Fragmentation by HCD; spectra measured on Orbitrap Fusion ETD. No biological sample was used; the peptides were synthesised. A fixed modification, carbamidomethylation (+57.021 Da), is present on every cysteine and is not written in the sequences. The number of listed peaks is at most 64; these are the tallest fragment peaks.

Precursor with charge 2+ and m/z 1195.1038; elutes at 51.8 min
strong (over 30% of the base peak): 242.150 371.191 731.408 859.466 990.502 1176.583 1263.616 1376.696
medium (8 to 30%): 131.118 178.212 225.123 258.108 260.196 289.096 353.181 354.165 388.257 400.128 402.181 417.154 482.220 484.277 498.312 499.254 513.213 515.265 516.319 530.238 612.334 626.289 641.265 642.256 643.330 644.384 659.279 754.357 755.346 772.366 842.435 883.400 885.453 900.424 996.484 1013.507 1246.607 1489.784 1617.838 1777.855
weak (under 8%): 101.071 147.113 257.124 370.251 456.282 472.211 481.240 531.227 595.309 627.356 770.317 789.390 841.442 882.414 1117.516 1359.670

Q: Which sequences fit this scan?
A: IQELQCQILSWMQSQQQIK
Reliability: 99%
Alternative assignments: -

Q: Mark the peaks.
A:
147.113 y1+
260.196 y2+
388.257 y3+
516.319 y4+
731.408 y6+
859.466 y7+
990.502 y8+
1176.583 y9+
1263.616 y10+
1376.696 y11+
1489.784 y12+
1617.838 y13+
1777.855 y14+
242.150 b2+
371.191 b3+
484.277 b4+
612.334 b5+
772.366 b6+
900.424 b7+
1013.507 b8+
370.251 y3-H2O+
627.356 y5-NH3+
841.442 y7-H2O+
842.435 y7-NH3+
1246.607 y10-NH3+
1359.670 y11-NH3+
225.123 b2-NH3+
353.181 b3-H2O+
354.165 b3-NH3+
595.309 b5-NH3+
754.357 b6-H2O+
755.346 b6-NH3+
882.414 b7-H2O+
883.400 b7-NH3+
996.484 b8-NH3+
456.282 a4+
257.124 int(QQ)
258.108 int(QE)
289.096 int(QC)
402.181 int(LQC)
417.154 int(QCQ)
472.211 int(QSQQ)
499.254 int(QELQ)
515.265 int(CQIL)
530.238 int(LQCQ)
531.227 int(ELQC)
101.071 Q immonium

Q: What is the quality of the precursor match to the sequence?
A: Since the calculated m/z is 1195.1038, the error works out to 0.0 ppm.

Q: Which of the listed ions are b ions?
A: b2, b3, b4, b5, b6, b7 and b8.

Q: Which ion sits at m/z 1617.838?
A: The peak at m/z 1617.838 is y13+: the last 13 residues (QILSWMQSQQQIK), charge 1+.

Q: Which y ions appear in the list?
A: y1, y2, y3, y4, y6, y7, y8, y9, y10, y11, y12, y13 and y14.